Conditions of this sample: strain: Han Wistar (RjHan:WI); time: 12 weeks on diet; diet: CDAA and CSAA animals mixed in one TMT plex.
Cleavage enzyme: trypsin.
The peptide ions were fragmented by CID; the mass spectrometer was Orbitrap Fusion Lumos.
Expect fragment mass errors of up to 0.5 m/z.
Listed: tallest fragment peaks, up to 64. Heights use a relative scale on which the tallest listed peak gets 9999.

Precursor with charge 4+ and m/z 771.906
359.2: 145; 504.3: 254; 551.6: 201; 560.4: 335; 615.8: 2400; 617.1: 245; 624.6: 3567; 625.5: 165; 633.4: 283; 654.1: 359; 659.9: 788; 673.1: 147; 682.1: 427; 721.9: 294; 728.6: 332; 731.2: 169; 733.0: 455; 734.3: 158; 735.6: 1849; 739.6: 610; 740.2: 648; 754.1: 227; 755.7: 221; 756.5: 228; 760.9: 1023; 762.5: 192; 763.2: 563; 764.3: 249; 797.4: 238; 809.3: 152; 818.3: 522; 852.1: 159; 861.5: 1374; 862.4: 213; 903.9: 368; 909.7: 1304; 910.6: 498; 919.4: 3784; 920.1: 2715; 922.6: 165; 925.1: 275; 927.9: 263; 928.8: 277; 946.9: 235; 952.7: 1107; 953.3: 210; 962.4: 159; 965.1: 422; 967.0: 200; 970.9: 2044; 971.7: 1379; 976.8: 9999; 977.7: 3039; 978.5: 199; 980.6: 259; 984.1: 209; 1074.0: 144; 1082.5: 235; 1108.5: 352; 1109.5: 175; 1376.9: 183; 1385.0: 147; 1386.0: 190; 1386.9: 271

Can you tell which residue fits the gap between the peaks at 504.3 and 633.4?
Subtraction gives 129.1, which matches the residue mass of glutamate (E) (129.0).

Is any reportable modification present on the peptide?
Yes, modified as follows: a TMT 6/10/11-plex tag on the N-terminus, a TMT 6/10/11-plex tag on K12, a TMT 6/10/11-plex tag on K16 and a TMT 6/10/11-plex tag on K19.

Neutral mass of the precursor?
Using (m/z − 1.00728) × 4, the mass is 3083.595 Da.

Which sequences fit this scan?
[TMT6plex]-EGSGSSSTGEQK[TMT6plex]EDQK[TMT6plex]EEK[TMT6plex]Q
Reliability: 0.99

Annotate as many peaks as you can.
359.2 b1 | 504.3 y2 | 624.6 y6^2+ | 633.4 y3 | 682.1 y7^2+ | 797.4 b12^2+ | 861.5 b18^3+ or y17^3+ | 909.7 y19^3+ | 919.4 b14^2+ | 925.1 y9^2+ | 1108.5 b10 | 1109.5 b10 13C

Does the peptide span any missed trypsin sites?
Missed sites: 3, after K12, K16 and K19.